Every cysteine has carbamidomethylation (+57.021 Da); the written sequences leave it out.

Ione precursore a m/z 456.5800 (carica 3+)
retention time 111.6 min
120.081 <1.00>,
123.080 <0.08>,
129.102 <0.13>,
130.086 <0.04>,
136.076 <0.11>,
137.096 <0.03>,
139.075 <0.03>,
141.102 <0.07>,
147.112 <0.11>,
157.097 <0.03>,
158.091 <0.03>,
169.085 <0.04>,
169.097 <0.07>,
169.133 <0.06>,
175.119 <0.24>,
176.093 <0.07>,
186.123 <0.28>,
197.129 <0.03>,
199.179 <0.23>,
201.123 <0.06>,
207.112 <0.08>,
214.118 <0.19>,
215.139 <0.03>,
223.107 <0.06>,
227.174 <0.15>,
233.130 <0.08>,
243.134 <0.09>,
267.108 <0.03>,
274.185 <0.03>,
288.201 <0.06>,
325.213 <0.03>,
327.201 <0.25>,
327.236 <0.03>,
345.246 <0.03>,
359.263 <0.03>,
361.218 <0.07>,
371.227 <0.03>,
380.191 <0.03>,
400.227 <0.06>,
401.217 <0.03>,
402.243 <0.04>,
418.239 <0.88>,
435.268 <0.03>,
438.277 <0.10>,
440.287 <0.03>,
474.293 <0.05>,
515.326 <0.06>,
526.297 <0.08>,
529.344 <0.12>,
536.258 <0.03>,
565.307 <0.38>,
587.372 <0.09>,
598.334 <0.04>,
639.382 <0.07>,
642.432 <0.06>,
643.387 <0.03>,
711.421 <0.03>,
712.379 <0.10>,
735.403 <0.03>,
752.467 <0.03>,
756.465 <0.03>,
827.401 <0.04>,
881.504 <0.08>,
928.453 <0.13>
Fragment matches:
175.119 → y1 +R
274.185 → y2 +V
361.218 → y3 +S
418.239 → y4 +G
565.307 → y5 +F
712.379 → y6 +F
827.401 → y7 +D
928.453 → y8 +T
214.118 → b2 +NV
327.201 → b3 +L
440.287 → b4 +I
158.091 → y1-NH3
400.227 → y4-H2O
401.217 → y4-NH3
186.123 → a2
197.129 → int IT-H2O
199.179 → int LI-CO
215.139 → int IT
227.174 → int LI
120.081 → immonium F
Best candidate: NVLITDFFGSVR
Match probability: 99%
Formula: C63H98N16O18; Intensity explained: 63%; Source protein: GPI-anchor transamidase (PIGK, Q92643); Location: 297-308; Protein's organism: Homo sapiens; Precursor neutral mass: 1366.718 Da; Residues whose order the peaks leave open: N1-V2

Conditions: Origin (species): Homo sapiens. Sample conditions: run type: fraction series; strain: HEK293; material: cells; dose: 1 mg peptide; fraction: 03. Protein digestion was performed with trypsin. Fragmentation type: HCD.